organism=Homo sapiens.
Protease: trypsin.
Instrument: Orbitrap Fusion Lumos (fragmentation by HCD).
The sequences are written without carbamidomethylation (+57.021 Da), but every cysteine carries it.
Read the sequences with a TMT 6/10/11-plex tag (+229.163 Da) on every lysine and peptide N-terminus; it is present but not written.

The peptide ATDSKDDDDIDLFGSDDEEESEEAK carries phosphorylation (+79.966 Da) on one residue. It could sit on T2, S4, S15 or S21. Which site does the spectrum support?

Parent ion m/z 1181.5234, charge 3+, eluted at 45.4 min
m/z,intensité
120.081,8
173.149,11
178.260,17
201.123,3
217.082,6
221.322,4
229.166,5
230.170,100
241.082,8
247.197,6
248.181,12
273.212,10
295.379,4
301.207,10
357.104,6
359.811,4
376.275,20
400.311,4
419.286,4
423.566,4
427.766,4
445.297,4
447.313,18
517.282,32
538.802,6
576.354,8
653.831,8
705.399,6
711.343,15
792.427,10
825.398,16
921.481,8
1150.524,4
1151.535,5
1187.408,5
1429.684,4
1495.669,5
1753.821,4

The modified site is S15, giving ATDSKDDDDIDLFGS[Phospho]DDEEESEEAK. The site that agrees with y5 at 792.427 and y6 at 921.481 is S15 and not S21. Supporting ion data: b8 2+ at 653.831, b9 2+ at 711.343 and b11 2+ at 825.398. Fit: S15, not S4. Localization to S15 is in line with b3 at 517.282, b9 2+ at 711.343 and b11 2+ at 825.398; localization to T2 is not.

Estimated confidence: 0.98
Marked peaks: 230.170 is tag ion, 517.282 is b3, 376.275 is y1, 447.313 is y2, 825.398 is b11 2+, 711.343 is b9 2+, 301.207 is b1, 792.427 is y5, 273.212 is a1, 120.081 is F immonium, 576.354 is y3, 653.831 is b8 2+, 921.481 is y6, 538.802 is b6 2+, 217.082 is internal-TD, 705.399 is y4, 445.297 is internal-SK